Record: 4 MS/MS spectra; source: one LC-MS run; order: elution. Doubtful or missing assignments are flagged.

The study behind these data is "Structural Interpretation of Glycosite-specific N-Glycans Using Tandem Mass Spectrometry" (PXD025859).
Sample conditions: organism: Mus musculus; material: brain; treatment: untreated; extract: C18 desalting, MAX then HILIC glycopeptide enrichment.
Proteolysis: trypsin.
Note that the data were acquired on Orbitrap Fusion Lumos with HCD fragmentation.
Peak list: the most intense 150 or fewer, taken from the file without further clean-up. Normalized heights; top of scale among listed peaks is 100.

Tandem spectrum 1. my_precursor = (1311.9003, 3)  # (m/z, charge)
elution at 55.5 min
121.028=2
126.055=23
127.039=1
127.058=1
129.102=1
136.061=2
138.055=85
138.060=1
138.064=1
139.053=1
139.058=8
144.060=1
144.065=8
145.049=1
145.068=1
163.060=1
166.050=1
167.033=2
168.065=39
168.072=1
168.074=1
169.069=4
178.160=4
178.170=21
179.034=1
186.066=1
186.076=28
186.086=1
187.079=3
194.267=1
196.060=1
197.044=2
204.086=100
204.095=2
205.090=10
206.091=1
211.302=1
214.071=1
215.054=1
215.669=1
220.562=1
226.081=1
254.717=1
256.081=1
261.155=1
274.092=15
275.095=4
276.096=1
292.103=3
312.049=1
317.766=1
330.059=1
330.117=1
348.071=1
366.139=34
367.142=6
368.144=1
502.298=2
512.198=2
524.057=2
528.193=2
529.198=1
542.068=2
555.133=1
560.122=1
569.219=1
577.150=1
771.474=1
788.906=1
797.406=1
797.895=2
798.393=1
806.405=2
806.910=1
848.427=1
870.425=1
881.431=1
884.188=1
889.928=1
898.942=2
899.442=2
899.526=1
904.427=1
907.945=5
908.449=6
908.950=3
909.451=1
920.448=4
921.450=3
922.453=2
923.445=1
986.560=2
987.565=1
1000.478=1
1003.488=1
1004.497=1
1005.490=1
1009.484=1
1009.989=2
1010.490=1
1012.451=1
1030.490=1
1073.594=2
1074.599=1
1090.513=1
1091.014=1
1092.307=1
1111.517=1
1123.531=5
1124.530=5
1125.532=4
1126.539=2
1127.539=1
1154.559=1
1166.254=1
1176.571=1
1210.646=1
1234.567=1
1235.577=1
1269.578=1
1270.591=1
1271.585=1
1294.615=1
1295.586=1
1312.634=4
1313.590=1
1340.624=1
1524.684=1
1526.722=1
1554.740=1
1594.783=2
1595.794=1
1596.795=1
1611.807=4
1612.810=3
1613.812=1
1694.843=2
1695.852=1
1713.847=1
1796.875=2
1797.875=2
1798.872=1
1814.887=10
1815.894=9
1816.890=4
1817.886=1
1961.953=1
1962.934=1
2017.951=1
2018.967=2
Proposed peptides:
* EASNHSSGAGLVQINK carrying about 2321 Da of N-glycan of unsettled composition, taking the precursor as the M+1 isotope peak 0.90
What each peak is:
| m/z | ion |
|---|---|
| 261.155 | y2 |
| 502.298 | y4 |
| 986.560 | y10 |
| 1073.594 | y11 |
| 1210.646 | y12 |
| 129.102 | y1-H2O |
| 138.055 | HexNAc fragment |
| 144.065 | HexNAc fragment |
| 168.065 | HexNAc-2H2O |
| 186.076 | HexNAc-H2O |
| 204.086 | HexNAc |
| 366.139 | HexHexNAc |
| 512.198 | HexHexNAcFuc |
| 528.193 | Hex2HexNAc |
| 806.405 | Y0++ |
| 907.945 | Y1++ |
| 1009.484 | Y2++ |
| 1090.513 | Y3++ |
| 1611.807 | Y0 |
| 1814.887 | Y1 |
| 2017.951 | Y2 |
| 186.086 | internal GAG |
| 145.068 | HexNAc fragment isotope |
| 169.069 | HexNAc-2H2O isotope |
| 187.079 | HexNAc-H2O isotope |
| 205.090 | HexNAc isotope |
| 206.091 | HexNAc 2nd isotope |
| 367.142 | HexHexNAc isotope |
| 368.144 | HexHexNAc 2nd isotope |
| 529.198 | Hex2HexNAc isotope |
| 806.910 | Y0++ isotope |
| 908.449 | Y1++ isotope |
| 908.950 | Y1++ 2nd isotope |
| 909.451 | Y1++ 3rd isotope |
| 987.565 | y10 isotope |
| 1009.989 | Y2++ isotope |
| 1010.490 | Y2++ 2nd isotope |
| 1074.599 | y11 isotope |
| 1091.014 | Y3++ isotope |
| 1612.810 | Y0 isotope |
| 1613.812 | Y0 2nd isotope |
| 1815.894 | Y1 isotope |
| 1816.890 | Y1 2nd isotope |
| 1817.886 | Y1 3rd isotope |
| 2018.967 | Y2 isotope |

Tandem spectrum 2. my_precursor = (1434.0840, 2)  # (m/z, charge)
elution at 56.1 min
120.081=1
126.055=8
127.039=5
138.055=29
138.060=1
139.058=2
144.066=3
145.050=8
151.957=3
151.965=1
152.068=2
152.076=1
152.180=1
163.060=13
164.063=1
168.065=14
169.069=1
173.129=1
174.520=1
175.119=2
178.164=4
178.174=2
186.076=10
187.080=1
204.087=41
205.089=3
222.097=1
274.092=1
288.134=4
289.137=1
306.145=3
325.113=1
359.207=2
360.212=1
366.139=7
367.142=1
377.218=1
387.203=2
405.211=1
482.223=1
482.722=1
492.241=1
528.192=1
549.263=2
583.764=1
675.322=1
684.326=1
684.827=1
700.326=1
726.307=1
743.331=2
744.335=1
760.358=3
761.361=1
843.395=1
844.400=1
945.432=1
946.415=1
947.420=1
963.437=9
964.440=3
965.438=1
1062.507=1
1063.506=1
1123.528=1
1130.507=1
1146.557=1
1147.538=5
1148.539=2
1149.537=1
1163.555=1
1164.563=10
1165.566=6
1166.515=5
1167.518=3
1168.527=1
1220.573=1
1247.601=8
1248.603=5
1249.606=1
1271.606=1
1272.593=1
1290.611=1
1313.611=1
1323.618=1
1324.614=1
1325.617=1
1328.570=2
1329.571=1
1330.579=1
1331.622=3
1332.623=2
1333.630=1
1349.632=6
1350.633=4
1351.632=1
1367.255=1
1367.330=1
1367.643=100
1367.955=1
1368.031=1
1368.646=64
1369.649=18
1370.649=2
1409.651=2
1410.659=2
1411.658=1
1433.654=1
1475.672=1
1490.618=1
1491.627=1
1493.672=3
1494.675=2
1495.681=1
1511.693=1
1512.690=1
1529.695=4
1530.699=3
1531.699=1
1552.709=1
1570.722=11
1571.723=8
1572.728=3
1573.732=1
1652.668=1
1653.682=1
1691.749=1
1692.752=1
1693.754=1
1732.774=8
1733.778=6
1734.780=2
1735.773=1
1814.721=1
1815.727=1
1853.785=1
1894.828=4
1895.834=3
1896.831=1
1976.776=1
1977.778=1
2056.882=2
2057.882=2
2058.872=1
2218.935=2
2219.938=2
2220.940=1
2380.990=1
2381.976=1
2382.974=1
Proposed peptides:
* FGTVPN[Glycan:HexNAc2Hex8]GSTER 0.90
Molecular formula: C113H183N17O68 | Cleavages seen: 5 of 10 | Order not shown by the fragments: F1-T3, P5-N6, G7-S8, T9-E10
What each peak is:
| m/z | ion |
|---|---|
| 175.119 | y1 |
| 549.263 | y5 |
| 306.145 | b3 |
| 405.211 | b4 |
| 760.358 | b8 |
| 288.134 | b3-H2O |
| 387.203 | b4-H2O |
| 743.331 | b8-NH3 |
| 843.395 | b9-H2O |
| 377.218 | a4 |
| 138.055 | HexNAc fragment |
| 144.066 | HexNAc fragment |
| 168.065 | HexNAc-2H2O |
| 186.076 | HexNAc-H2O |
| 204.087 | HexNAc |
| 366.139 | HexHexNAc |
| 528.192 | Hex2HexNAc |
| 1164.563 | Y0 |
| 1367.643 | Y1 |
| 1570.722 | Y2 |
| 1732.774 | Y3 |
| 1894.828 | Y4 |
| 2056.882 | Y5 |
| 139.058 | HexNAc fragment isotope |
| 169.069 | HexNAc-2H2O isotope |
| 187.080 | HexNAc-H2O isotope |
| 205.089 | HexNAc isotope |
| 289.137 | b3-H2O isotope |
| 367.142 | HexHexNAc isotope |
| 744.335 | b8-NH3 isotope |
| 761.361 | b8 isotope |
| 844.400 | b9-H2O isotope |
| 1165.566 | Y0 isotope |
| 1368.646 | Y1 isotope |
| 1369.649 | Y1 2nd isotope |
| 1370.649 | Y1 3rd isotope |
| 1571.723 | Y2 isotope |
| 1572.728 | Y2 2nd isotope |
| 1573.732 | Y2 3rd isotope |
| 1733.778 | Y3 isotope |
| 1734.780 | Y3 2nd isotope |
| 1735.773 | Y3 3rd isotope |
| 1895.834 | Y4 isotope |
| 1896.831 | Y4 2nd isotope |
| 2057.882 | Y5 isotope |
| 2058.872 | Y5 2nd isotope |

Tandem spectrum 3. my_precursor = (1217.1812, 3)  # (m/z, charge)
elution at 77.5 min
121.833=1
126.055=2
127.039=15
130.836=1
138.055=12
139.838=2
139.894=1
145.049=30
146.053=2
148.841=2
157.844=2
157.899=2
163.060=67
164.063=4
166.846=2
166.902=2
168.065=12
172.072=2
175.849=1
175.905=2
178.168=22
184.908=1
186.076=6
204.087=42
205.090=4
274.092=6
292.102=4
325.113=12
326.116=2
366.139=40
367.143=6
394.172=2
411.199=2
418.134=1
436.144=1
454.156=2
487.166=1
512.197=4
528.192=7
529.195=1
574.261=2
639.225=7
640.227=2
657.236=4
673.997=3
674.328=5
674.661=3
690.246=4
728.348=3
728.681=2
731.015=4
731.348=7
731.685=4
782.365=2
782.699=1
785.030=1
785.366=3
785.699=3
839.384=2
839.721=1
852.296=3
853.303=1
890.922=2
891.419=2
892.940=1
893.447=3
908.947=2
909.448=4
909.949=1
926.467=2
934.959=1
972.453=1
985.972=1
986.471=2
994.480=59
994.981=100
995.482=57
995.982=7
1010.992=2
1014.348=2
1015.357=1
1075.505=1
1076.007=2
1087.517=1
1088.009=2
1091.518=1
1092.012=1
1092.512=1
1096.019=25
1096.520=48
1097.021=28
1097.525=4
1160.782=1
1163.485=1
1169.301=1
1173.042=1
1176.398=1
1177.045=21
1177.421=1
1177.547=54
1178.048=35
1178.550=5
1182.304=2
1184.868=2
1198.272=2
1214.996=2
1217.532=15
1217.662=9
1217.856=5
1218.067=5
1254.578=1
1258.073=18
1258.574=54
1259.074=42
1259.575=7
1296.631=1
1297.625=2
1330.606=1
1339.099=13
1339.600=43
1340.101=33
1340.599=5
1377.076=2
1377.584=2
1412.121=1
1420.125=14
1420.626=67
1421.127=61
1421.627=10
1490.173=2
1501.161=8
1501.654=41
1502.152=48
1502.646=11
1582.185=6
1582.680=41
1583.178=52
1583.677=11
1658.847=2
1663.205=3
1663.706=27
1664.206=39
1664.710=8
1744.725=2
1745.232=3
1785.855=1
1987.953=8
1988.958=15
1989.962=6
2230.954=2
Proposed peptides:
* GNPAAYGITVTNHPM[Oxidation]NK with an N-glycan of about 1849 Da, composition not settled 0.90
What each peak is:
| m/z | ion |
|---|---|
| 731.348 | y13++ |
| 172.072 | b2 |
| 411.199 | b5 |
| 574.261 | b6 |
| 839.384 | y7-H2O |
| 394.172 | b5-NH3 |
| 926.467 | b10-H2O |
| 138.055 | HexNAc fragment |
| 168.065 | HexNAc-2H2O |
| 186.076 | HexNAc-H2O |
| 204.087 | HexNAc |
| 366.139 | HexHexNAc |
| 512.197 | HexHexNAcFuc |
| 528.192 | Hex2HexNAc |
| 785.030 | Y2+Fuc+++ |
| 1075.505 | Y1+Fuc++ |
| 1177.045 | Y2+Fuc++ |
| 205.090 | HexNAc isotope |
| 367.143 | HexHexNAc isotope |
| 529.195 | Hex2HexNAc isotope |
| 785.366 | Y2+Fuc+++ isotope |
| 785.699 | Y2+Fuc+++ 2nd isotope |
| 1076.007 | Y1+Fuc++ isotope |
| 1177.547 | Y2+Fuc++ isotope |
| 1178.048 | Y2+Fuc++ 2nd isotope |
| 1178.550 | Y2+Fuc++ 3rd isotope |

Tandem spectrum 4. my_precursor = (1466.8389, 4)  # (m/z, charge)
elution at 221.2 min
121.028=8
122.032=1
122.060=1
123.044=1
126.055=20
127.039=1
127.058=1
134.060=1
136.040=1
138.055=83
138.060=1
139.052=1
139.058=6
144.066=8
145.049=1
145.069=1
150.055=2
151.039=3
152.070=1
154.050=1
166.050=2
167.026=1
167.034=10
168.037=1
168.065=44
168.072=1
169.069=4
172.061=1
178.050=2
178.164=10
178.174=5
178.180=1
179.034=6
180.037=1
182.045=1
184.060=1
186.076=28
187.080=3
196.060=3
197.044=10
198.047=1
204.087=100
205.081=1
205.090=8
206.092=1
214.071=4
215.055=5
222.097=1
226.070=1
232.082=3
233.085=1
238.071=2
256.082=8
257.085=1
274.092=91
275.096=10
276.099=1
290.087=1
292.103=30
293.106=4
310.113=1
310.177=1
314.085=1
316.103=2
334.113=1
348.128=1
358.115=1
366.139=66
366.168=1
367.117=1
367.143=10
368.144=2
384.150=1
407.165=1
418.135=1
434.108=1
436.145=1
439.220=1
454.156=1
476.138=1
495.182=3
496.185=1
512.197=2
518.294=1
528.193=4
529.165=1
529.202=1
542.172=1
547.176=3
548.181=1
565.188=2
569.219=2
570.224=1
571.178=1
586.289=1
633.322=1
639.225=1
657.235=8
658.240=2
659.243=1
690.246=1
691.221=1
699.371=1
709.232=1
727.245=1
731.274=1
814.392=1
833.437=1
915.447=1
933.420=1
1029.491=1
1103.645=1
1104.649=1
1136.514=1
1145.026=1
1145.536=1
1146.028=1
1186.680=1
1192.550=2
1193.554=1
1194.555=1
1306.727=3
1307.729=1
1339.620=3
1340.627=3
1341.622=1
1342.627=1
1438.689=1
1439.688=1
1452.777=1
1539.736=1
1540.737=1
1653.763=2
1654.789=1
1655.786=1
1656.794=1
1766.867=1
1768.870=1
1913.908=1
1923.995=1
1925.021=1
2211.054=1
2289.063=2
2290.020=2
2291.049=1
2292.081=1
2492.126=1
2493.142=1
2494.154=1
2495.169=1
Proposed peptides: no peptide assigned